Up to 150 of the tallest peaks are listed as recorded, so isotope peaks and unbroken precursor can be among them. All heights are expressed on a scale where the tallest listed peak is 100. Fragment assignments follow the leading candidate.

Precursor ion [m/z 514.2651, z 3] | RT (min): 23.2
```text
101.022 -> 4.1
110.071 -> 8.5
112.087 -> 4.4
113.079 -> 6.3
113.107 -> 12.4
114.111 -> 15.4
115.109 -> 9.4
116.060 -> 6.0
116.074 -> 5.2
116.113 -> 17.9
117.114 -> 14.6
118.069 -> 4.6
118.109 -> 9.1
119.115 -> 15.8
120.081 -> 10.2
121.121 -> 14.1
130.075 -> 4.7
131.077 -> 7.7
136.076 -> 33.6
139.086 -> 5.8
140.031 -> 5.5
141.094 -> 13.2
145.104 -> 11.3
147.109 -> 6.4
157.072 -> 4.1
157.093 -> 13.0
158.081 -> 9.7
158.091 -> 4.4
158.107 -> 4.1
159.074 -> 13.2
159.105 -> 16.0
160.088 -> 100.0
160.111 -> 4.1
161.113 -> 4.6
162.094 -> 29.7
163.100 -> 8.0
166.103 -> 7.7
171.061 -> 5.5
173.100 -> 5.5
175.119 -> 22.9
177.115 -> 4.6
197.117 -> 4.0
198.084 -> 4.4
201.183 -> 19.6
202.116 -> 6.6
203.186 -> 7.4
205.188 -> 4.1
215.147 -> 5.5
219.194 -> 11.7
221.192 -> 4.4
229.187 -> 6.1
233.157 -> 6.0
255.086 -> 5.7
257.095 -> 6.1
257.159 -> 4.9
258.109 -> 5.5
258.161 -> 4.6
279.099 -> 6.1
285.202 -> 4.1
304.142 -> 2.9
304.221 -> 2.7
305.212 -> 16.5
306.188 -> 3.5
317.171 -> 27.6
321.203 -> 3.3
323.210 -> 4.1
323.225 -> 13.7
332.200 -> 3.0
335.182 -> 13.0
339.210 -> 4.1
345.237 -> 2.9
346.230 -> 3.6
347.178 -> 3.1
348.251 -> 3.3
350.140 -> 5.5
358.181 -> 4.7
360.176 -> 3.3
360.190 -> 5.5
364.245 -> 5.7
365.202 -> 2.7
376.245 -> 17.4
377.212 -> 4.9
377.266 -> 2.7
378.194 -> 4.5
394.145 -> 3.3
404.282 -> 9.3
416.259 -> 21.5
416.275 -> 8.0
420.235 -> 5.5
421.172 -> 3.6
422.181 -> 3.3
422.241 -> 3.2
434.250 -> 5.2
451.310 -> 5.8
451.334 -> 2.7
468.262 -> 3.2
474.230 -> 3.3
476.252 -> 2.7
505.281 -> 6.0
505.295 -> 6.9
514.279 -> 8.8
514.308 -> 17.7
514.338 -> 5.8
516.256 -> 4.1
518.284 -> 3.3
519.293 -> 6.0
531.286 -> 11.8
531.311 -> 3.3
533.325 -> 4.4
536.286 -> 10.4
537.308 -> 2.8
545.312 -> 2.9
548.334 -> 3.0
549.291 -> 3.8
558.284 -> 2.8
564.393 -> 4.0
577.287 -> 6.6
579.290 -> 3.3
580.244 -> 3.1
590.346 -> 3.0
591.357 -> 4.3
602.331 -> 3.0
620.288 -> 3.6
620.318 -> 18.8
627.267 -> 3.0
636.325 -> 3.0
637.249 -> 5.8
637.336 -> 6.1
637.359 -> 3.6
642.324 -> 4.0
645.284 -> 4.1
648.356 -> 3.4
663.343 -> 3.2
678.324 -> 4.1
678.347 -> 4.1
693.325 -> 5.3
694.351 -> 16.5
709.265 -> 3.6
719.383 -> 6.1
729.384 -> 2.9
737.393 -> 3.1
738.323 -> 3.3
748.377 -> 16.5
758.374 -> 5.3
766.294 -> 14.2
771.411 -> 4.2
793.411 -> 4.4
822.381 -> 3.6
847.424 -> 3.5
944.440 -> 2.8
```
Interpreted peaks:
immonium R-NH3: 112.087
reporter ion: 113.107
reporter ion: 114.111
reporter ion: 115.109
reporter ion: 116.113
reporter ion: 117.114
reporter ion: 118.109
reporter ion: 119.115
reporter ion: 121.121
immonium Y: 136.076
y1-NH3: 158.091
y1: 175.119
y2-NH3: 257.159
int DAA: 258.109
intact tag: 305.212
a1: 348.251
b1: 376.245
y4: 416.259
int YDAA: 421.172
b2: 505.295
y5: 531.286
b3: 620.318
y6: 694.351
b4: 748.377
y7: 793.411
Possible sequences:
#1 [iTRAQ8plex]-AEDQVYDAAVR: secure
Mods: an iTRAQ 8-plex tag on the N-terminus; Monoisotopic mass: 1539.7836 Da; Mass error: -6.6 ppm; Intensity explained: 28%; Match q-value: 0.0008; Source protein: Kelch-like protein 7 (Klhl7, Q8BUL5); Species: Mus musculus; Measured neutral mass: 1539.773 Da; Order not fixed by the main ion series: A8-V10

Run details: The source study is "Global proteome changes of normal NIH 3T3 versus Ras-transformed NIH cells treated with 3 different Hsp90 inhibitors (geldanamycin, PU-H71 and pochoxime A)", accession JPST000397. Sampled organism(s): Mus musculus. Recorded for this sample: material: cultured fibroblast cells; time: 24 h treatment; medium: DMEM with 10% fetal bovine serum; mixed in run: normal NIH-3T3 and Ras-transformed NIH-3T3 cells treated with vehicle (DMSO), geldanamycin, PU-H71 or pochoxime A. For digestion, trypsin was used. Tandem mass spectra were obtained on TripleTOF 5600.